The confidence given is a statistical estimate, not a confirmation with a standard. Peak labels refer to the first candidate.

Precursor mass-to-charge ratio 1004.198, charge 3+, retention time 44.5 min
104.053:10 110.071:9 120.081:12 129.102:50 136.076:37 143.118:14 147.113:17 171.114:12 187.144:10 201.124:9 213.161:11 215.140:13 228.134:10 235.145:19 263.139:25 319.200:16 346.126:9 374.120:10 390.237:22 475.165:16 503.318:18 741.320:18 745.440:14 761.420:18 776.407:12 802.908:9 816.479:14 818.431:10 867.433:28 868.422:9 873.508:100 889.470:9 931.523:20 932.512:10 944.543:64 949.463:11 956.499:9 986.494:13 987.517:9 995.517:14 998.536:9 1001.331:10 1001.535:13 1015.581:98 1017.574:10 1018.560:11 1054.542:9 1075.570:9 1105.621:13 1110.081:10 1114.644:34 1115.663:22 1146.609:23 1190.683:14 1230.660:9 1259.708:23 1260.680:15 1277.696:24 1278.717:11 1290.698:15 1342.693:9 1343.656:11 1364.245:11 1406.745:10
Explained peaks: 147.113 = y1 +K, 319.200 = y3 +TA, 390.237 = y4 +A, 503.318 = y5 +L, 745.440 = y7 +EI, 816.479 = y8 +A, 873.508 = y9 +G, 944.543 = y10 +A, 1015.581 = y11 +A, 1114.644 = y12 +V, 1277.696 = y13 +Y, 1406.745 = y14 +E, 263.139 = b2 +VY, 761.420 = b7, 818.431 = b8 +G, 931.523 = b9 +L, 1075.570 = b11 +GS, 1146.609 = b12 +A, 1259.708 = b13 +I, 802.908 = b16++ +TDE, 867.433 = b17++ +E, 129.102 = y1-H2O, 201.124 = y2-NH3, 1260.680 = y13-NH3, 235.145 = a2, 998.536 = p-NH3+++, 143.118 = internal-GL-CO, 171.114 = internal-GL, 187.144 = internal-IT-CO, 215.140 = internal-IT, 228.134 = internal-GLG, 346.126 = internal-TDE, 374.120 = internal-DEE, 475.165 = internal-TDEE, 136.076 = imm. Y
Call: VYIEKGAGLGSAITDEEYVAAGAEILATAK
Posterior probability: 99%
Monoisotopic mass: 3009.5546 Da
Share of listed intensity explained: 71%
Bond coverage: 19 of 29
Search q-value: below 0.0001
Order taken from the database: V1-Y2, I3-A7, G10-S11, T14-E16, E24-I25, T28-A29

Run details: The study covers Nitratidesulfovibrio vulgaris str. Hildenborough and Methanococcus maripaludis S2. Stationary-phase cells pelleted, washed, sonicated in Tris; 100 µg protein reduced, alkylated and trypsin-digested by protein aggregation capture; peptides analysed by EASY nanoLC1000 with Orbitrap Exploris 480 MS/MS, label-free. Sample conditions: treatment: monoculture; material: whole cells; medium: CCMA medium, anaerobic, 37 °C; time: stationary phase. For digestion, trypsin was used. Recorded with HCD fragmentation (instrument: Orbitrap Exploris 480).